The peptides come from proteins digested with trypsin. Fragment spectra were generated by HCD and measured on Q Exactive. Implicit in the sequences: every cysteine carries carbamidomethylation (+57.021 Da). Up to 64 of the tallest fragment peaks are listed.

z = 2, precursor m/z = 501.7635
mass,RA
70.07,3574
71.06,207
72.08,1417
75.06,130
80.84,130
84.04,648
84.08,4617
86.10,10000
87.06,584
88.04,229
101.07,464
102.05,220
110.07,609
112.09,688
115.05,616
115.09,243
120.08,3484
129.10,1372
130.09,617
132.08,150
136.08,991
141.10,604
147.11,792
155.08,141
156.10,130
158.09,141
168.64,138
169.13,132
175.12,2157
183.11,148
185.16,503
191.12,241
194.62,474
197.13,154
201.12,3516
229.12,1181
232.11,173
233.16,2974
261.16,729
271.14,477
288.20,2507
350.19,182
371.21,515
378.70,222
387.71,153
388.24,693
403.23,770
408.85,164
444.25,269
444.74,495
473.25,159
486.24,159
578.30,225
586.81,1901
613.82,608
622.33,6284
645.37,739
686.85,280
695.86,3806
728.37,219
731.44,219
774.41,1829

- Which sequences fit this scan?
  DLEK[GG]DIR
Posterior probability: 99%

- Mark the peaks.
  E-H2O immonium 84.04 | L/I immonium 86.10 | a(1) 88.04 | E immonium 102.05 | R-NH3 immonium 112.09 | y(1)-NH3 158.09 | y(1) 175.12 | a(2) 201.12 | b(2) 229.12 | y(2) 288.20 | y(5)-H2O++ 378.70 | y(5)++ 387.71 | y(3) 403.23 | y(6)++ 444.25 | y(4) 645.37 | y(5) 774.41

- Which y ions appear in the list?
  y1, y2, y3, y4, y5 and y6.

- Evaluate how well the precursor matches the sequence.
  m/z (calc) = 501.7644; error = -1.7 ppm.

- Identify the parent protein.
  Annexin A7 (Anxa7, Q07076), residues 281 to 287.